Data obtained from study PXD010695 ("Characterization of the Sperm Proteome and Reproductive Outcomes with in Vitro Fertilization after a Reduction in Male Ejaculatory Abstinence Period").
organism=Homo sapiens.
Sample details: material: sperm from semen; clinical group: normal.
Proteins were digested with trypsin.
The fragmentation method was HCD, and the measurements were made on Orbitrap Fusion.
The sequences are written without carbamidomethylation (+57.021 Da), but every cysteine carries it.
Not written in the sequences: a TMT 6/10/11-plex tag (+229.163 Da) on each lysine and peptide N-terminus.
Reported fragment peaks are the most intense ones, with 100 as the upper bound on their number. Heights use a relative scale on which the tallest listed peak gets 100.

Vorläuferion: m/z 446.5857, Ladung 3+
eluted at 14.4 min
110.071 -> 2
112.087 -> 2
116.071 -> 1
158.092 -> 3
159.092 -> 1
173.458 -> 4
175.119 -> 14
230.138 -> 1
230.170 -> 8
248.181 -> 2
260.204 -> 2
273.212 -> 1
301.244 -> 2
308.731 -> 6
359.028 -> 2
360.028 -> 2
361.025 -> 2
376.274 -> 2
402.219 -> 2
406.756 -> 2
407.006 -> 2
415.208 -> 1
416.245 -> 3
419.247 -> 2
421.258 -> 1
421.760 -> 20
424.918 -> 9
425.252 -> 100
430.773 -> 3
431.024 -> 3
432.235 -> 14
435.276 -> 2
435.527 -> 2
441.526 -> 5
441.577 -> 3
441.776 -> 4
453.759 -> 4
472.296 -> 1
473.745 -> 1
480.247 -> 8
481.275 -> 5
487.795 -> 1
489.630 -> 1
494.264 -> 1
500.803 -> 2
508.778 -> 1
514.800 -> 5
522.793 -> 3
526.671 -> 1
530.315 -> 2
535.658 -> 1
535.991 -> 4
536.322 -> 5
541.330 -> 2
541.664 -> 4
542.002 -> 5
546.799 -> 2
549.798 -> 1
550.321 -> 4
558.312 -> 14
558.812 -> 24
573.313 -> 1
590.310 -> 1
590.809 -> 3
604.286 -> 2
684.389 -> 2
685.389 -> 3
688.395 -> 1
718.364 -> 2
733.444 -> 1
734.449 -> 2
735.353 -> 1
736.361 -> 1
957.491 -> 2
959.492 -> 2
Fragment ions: 425.252 precursor-CH4SO+++; 175.119 y1; 432.235 y3; 230.170 tag ion; 481.275 y6++; 453.759 b4++; 158.092 y1-NH3; 604.286 y5; 546.799 b5++; 112.087 imm. R-NH3; 159.092 imm. W; 573.313 b6-H2O++; 415.208 y3-NH3
Potential peptides: {"M[Oxidation]KGDWAR": "90%"}
Modified residues: oxidation on M1 | Monoisotopic mass: 1336.7327 Da | Explained intensity: 43% | Cleavages seen: 5 of 6 | Species: Homo sapiens | Observed mass: 1336.735 Da | Order taken from the database: G3-D4